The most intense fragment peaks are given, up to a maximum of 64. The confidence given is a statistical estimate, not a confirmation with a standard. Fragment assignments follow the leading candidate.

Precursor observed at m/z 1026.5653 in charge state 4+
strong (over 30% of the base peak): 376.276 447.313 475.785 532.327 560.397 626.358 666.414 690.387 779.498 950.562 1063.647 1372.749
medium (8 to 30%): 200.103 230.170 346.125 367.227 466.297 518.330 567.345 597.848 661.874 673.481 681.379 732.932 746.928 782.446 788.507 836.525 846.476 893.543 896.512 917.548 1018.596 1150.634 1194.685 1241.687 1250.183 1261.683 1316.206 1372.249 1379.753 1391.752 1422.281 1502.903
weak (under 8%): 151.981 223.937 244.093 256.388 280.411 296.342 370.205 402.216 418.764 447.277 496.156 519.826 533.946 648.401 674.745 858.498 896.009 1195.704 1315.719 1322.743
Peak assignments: y1 at 376.276; y2 at 447.313; y3 at 560.397; y4 at 673.481; y5 at 788.507; y6 at 917.548; y7 at 1018.596; y9 at 1261.683; b1 at 367.227; b2 at 466.297; b3 at 567.345; b4 at 666.414; b5 at 779.498; b6 at 836.525; b6^2+ at 418.764; b7 at 893.543; b7^2+ at 447.277; b8 at 950.562; b8^2+ at 475.785; b9 at 1063.647; b9^2+ at 532.327; b10 at 1194.685; b10^2+ at 597.848; b11^2+ at 626.358; b12 at 1322.743; b12^2+ at 661.874; b13^2+ at 690.387; b14^2+ at 746.928; b15^2+ at 782.446; b16^2+ at 846.476; b17^2+ at 896.009; b25^2+ at 1250.183; b26^2+ at 1315.719; b27^2+ at 1372.249; b4-H2O at 648.401; b13-H2O^2+ at 681.379; internal-AQ at 200.103; internal-DQ at 244.093; internal-TED at 346.125; internal-GIAQ at 370.205; intact tag at 230.170; b17^2+ 13C at 896.512
Plausible peptides: {"[TMT6plex]-HVTVIGGGLMGAGIAQVAAATGHTVMLVDQTEDILAK[TMT6plex]": "confident"}
Modifications: a TMT 6/10/11-plex tag on the N-terminus and a TMT 6/10/11-plex tag on K37
Theoretical neutral mass: 4102.2325 Da
Error: -0.1 ppm
Matched intensity: 81%
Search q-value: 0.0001
Source protein: 3-hydroxyacyl-CoA dehydrogenase (HADH, A0ABI7YC58)
Location: 29-65
Organism: Felis catus
Neutral mass: 4102.232 Da
Stretches of unproven order: A18-V25, D29-Q30

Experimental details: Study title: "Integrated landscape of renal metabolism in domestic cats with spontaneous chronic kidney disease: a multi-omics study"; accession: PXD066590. Sample origin: Felis catus. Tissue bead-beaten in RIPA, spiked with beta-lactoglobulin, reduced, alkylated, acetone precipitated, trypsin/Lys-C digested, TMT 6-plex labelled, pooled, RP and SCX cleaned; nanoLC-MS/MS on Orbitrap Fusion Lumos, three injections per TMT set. Sample details: material: kidney medulla. The protein sample was treated with trypsin for digestion. Instrument: Orbitrap Fusion Lumos.